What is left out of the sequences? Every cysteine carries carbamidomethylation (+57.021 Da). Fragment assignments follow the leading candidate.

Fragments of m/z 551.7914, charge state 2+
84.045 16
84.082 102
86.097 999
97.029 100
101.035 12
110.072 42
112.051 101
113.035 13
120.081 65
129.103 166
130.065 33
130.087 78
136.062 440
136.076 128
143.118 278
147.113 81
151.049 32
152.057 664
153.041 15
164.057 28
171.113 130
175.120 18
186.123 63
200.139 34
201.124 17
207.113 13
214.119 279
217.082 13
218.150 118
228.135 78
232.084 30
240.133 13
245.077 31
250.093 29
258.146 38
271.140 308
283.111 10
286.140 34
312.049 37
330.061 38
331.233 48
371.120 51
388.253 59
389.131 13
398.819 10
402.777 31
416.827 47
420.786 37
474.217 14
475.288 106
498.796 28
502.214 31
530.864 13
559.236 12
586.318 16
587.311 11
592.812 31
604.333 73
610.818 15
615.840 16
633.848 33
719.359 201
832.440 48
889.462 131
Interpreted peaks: Imm-L/I 86.097, b3 271.140, b2 214.119, internal LG-CO 143.118, y7 719.359, y1-H2O 129.103, y9 889.462, internal LG 171.113, y2 218.150, y5 475.288, Imm-K-NH3 84.082, y1 147.113, y1-NH3 130.087, y6 604.333, a2 186.123, y4 388.253, y3 331.233, y8 832.440, internal SGL 258.146, internal GLD 286.140, y2-H2O 200.139, internal DE 245.077, y2-NH3 201.124, y6-H2O 586.318, Imm-E-H2O 84.045, internal ES 217.082, internal SGL-H2O 240.133, internal DESG 389.131, b1 101.035
Shortlist:
1. [+43.0058]-GLGLDESGLAK	99%
Elemental formula: C46H79N13O18
Calculated mass: 1101.5666 Da
Intensity explained: 60%
Protein match: RuvB-like 1 (RUVBL1, Q9Y265)
Residues: 23-33
Taxon: Homo sapiens
Neutral mass: 1101.568 Da
Residues whose order the peaks leave open: none

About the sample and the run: Derived from Homo sapiens. Sample details: material: lung tissue; clinical group: lung squamous cell carcinoma tumor; method: label-free LC-MS/MS, Q Exactive, basic reversed-phase fractionation; fraction: bRPLC fraction 05. Proteins were cut into peptides with trypsin. Fragmentation = HCD.